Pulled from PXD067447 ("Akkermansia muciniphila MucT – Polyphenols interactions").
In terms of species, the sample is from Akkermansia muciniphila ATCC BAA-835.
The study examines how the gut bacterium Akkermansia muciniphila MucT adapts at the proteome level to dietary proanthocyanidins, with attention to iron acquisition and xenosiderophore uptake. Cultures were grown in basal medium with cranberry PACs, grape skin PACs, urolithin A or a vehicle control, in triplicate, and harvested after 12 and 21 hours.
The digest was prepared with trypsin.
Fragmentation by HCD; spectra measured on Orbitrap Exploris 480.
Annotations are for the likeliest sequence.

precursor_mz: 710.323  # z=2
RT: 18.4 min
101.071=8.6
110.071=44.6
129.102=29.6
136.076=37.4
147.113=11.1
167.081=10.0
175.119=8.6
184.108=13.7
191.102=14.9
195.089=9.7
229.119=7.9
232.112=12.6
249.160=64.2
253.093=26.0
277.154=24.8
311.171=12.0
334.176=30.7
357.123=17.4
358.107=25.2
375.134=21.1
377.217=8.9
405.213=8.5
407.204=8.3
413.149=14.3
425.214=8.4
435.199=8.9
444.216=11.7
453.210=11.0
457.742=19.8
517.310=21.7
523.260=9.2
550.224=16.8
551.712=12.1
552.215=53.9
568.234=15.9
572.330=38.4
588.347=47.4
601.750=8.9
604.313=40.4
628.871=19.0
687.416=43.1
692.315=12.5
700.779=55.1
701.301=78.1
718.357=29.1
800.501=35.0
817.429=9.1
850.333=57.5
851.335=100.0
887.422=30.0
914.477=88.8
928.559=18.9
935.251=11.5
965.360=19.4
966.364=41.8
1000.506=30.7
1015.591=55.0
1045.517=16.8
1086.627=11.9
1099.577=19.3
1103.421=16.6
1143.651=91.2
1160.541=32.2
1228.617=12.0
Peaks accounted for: 914.477: y8 | 604.313: y5 | 1160.541: y10 | 129.102: y1-18 | 718.357: y6 | 358.107: b3-17 | 375.134: b3 | 457.742: y8^2 | 357.123: b3-18 | 1045.517: y9 | 232.112: a2 | 147.113: y1 | 523.260: y9^2 | 817.429: y7 | 101.071: a1
Sequence: QMDMPVNPCKEK (confidence 0.99)
Calculated monoisotopic mass: 1418.6356 Da | Intensity explained: 21% | Bond coverage: 7 of 11 | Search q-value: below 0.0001 | Organism: Akkermansia muciniphila | Order not fixed by the main ion series: Q1-M2, P8-E11